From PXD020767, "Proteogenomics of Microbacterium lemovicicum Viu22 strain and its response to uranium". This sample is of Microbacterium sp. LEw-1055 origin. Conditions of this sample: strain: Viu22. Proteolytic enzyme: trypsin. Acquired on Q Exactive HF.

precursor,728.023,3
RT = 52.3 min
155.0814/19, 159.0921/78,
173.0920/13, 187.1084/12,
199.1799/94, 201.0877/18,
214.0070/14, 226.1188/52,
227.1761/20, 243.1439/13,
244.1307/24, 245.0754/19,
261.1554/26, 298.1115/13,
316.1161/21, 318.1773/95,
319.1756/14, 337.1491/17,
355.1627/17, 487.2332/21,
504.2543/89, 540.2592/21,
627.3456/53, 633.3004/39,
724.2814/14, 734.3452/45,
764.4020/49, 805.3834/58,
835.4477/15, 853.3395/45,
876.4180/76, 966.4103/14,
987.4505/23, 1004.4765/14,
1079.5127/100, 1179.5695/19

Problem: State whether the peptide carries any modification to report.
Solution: Modifications to report: none.

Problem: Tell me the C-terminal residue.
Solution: Lysine (K).

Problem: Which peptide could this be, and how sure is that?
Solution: LLERDHAEDVQAATEWGNK
Estimated confidence: 0.99

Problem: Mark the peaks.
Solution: int(AT-H2O) at 155.0814; immonium W at 159.0921; int(AT) at 173.0920; a2 at 199.1799; int(AE) at 201.0877; b2 at 227.1761; y2-H2O at 243.1439; y2-NH3 at 244.1307; int(ED) at 245.0754; y2 at 261.1554; int(AED) at 316.1161; y3 at 318.1773; y4-NH3 at 487.2332; y4 at 504.2543; b9(2+) at 540.2592; b5 at 627.3456; y5 at 633.3004; y6 at 734.3452; b6 at 764.4020; y7 at 805.3834; b7 at 835.4477; y8 at 876.4180; y9-NH3 at 987.4505; y9 at 1004.4765; b9 at 1079.5127

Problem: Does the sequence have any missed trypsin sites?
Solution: 1 (after R4).

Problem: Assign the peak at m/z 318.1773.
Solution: Identity of m/z 318.1773: y3 - the last 3 residues (GNK), charge 1+.

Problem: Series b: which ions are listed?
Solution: b2, b5, b6, b7 and b9.

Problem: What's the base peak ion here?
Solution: Ion b9 is the peak at m/z 1079.5127: the first 9 residues (LLERDHAED), charge 1+.